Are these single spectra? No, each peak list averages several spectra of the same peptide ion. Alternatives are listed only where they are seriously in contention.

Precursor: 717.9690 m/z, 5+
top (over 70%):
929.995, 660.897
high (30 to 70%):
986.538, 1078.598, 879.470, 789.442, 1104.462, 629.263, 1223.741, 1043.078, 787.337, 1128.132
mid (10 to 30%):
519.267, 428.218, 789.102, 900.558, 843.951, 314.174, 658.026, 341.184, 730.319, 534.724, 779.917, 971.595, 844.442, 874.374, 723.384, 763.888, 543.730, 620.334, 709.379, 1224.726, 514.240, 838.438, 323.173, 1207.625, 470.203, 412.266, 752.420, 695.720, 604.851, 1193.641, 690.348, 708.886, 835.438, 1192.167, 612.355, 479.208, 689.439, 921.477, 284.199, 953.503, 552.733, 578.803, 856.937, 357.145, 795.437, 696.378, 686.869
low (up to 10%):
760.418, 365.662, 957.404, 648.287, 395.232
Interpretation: GRDANDTGSTEVQVALLTAQINHLQGHFAEHKK (0.99)
Modified residues: none
Calculated mass: 3584.8084 Da
Matched intensity: 58%
Bonds covered: 19 of 32
Protein match: Small ribosomal subunit protein uS15 (rpsO, P0ADZ4)
Location: 16-48
Order taken from the database: G1-N5, T10-E11, N22-Q25, G26-F28, A29-E30, H31-K33
Labelled peaks:
284.199 → int VAL
357.145 → b7-17^2+
365.662 → b7^2+
412.266 → y3
479.208 → b10-18^2+
514.240 → b5
543.730 → b11-18^2+
552.733 → b11^2+
612.355 → y5
620.334 → y16^3+
629.263 → b6
658.026 → y17^3+
695.720 → y18^3+
723.384 → y12^2+
730.319 → b7
752.420 → y20^3+
779.917 → y13^2+
787.337 → b8
835.438 → y14-17^2+
843.951 → y14^2+
844.442 → y14^2+ 13C
874.374 → b9
879.470 → y15^2+
921.477 → y16-17^2+
929.995 → y16^2+
953.503 → y8
957.404 → b10-18
986.538 → y17^2+
1043.078 → y18^2+
1078.598 → y19^2+
1104.462 → b11
1128.132 → y20^2+
1192.167 → y21^2+

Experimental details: Taxonomy: Escherichia coli. Precursor fragmentation: HCD.